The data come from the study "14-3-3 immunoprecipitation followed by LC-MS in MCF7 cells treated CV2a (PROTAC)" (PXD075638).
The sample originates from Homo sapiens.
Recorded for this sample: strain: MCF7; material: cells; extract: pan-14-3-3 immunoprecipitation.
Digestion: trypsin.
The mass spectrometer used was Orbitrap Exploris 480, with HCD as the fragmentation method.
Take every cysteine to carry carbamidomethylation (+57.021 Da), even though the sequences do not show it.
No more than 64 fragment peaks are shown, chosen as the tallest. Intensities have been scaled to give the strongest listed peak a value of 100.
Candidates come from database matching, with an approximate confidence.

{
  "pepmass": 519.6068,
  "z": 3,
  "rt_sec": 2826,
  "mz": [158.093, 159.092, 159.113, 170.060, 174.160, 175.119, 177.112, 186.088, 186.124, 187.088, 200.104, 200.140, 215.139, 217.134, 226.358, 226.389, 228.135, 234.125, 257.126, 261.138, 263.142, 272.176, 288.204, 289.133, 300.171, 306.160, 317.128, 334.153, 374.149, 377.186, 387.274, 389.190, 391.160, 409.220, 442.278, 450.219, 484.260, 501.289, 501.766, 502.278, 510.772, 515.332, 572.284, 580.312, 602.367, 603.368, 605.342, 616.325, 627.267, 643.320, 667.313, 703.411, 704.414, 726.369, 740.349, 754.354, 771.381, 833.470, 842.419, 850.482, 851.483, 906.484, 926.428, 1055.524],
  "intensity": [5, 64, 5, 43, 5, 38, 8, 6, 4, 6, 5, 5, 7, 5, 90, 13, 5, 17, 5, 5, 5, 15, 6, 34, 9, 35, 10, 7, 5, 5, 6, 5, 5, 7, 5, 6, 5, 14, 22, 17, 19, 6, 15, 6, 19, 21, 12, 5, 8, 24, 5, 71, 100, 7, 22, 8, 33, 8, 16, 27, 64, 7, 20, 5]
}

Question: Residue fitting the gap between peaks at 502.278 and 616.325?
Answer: That is a gap of 114.047, so it matches asparagine (N) (residue mass 114.043).

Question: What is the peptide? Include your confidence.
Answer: VSTTLNVAQAYYAR
Probability correct: 99%

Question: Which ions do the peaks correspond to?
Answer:
- 175.119: y1
- 409.220: y3
- 572.284: y4
- 643.320: y5
- 771.381: y6
- 842.419: y7
- 1055.524: y9
- 502.278: b5
- 616.325: b6
- 158.093: y1-NH3
- 754.354: y6-NH3
- 159.113: a2

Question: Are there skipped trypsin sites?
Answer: Zero missed sites.

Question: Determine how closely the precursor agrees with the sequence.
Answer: Against the calculated m/z of 519.6071, the error is -0.6 ppm.

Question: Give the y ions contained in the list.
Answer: y1, y3, y4, y5, y6, y7 and y9.

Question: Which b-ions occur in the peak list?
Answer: b5 and b6.